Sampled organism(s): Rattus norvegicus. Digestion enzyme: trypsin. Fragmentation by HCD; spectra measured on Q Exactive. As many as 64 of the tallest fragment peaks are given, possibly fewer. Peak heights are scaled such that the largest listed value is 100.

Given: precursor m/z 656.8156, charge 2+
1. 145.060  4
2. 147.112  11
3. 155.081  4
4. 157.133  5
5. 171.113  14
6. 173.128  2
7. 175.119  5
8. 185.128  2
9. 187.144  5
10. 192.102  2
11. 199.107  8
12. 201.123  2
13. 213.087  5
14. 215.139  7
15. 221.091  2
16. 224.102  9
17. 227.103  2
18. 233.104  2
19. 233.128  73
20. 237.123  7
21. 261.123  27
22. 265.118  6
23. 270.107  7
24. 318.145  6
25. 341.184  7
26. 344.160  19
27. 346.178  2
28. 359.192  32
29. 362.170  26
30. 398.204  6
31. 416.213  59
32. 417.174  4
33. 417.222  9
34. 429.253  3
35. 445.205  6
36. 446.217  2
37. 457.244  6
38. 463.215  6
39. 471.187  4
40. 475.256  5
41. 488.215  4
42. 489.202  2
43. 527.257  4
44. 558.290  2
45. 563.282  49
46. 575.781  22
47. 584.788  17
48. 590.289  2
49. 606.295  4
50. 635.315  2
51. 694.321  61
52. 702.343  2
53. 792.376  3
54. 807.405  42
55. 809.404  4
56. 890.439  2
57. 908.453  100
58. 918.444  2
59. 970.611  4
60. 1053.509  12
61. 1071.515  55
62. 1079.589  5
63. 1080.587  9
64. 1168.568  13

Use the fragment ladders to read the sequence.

A precursor at m/z 656.8156 with charge 2+ means a neutral mass of 1311.617 Da.

Reading from the C-terminal end, the y series starts at water plus a proton (19.018):
y1 147.112: +128.094 = K
y3 359.192: +212.080 = possibly D + P (order not shown)
y4 416.213: +57.021 = G
y5 563.282: +147.069 = F
y6 694.321: +131.039 = M
y7 807.405: +113.084 = L/I
y8 908.453: +101.048 = T
y9 1071.515: +163.062 = Y
y10 1168.568: +97.053 = P
Delta mass, final y ion to intact peptide (MH+): 144.06 = possibly G + S (order not shown)

These singly charged ions give only part of the sequence: <gap 144.06>PYTLMFG<gap 212.080>K. Any L could be I.

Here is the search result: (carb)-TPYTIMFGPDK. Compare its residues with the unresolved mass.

144.06 Da is (carb)-T, whose residues add up to 144.053.
212.080 Da is PD, whose residues add up to 212.080.
Whole peptide: calculated 1311.617 Da, measured 1311.617.

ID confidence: 0.90
Ion assignments: 145.060: b1, 147.112: y1, 155.081: internal GP, 187.144: internal TI-CO, 213.087: internal PD, 215.139: internal TI, 224.102: b2-H2O, 233.128: internal PY-CO, 237.123: internal YT-CO, 261.123: internal PY, 265.118: internal YT, 270.107: internal GPD, 341.184: y3-H2O, 344.160: internal PYT-H2O, 346.178: internal TIM, 359.192: y3, 362.170: internal PYT, 398.204: y4-H2O, 416.213: y4, 417.174: internal FGPD, 446.217: y8-NH3++, 475.256: internal PYTI, 488.215: b4-H2O, 527.257: y9-H2O++, 563.282: y5, 575.781: y10-H2O++, 584.788: y10++, 606.295: internal PYTIM, 694.321: y6, 807.405: y7, 890.439: y8-H2O, 908.453: y8, 1053.509: y9-H2O, 1071.515: y9, 1168.568: y10